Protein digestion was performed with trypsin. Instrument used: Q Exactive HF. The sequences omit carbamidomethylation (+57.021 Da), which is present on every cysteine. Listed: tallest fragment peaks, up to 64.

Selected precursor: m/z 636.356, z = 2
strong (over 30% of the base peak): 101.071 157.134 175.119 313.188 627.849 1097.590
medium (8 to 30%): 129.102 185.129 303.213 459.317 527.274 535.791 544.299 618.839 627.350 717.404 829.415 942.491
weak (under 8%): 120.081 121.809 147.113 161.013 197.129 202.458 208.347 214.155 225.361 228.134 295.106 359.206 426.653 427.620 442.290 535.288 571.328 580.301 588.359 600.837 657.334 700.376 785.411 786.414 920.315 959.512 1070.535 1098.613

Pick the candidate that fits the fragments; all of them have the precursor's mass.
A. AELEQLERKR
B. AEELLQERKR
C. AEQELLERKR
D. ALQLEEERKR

Candidate D, ALQLEEERKR. b and y ions that find a matching peak: 6 for A, 6 for B, 6 for C and 12 for D.

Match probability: 0.99
Peak assignments: immonium Q = 101.071, a2 = 157.134, y1 = 175.119, b2 = 185.129, y2 = 303.213, b3 = 313.188, y5(2+) = 359.206, y3-17 = 442.290, y3 = 459.317, y8-18(2+) = 535.288, y8-17(2+) = 535.791, y8(2+) = 544.299, y4-17 = 571.328, y4 = 588.359, y9(2+) = 600.837, precursor-18(2+) = 627.350, precursor-17(2+) = 627.849, y5-17 = 700.376, y5 = 717.404, y6-17 = 829.415, y7-17 = 942.491, y7 = 959.512, b9 = 1097.590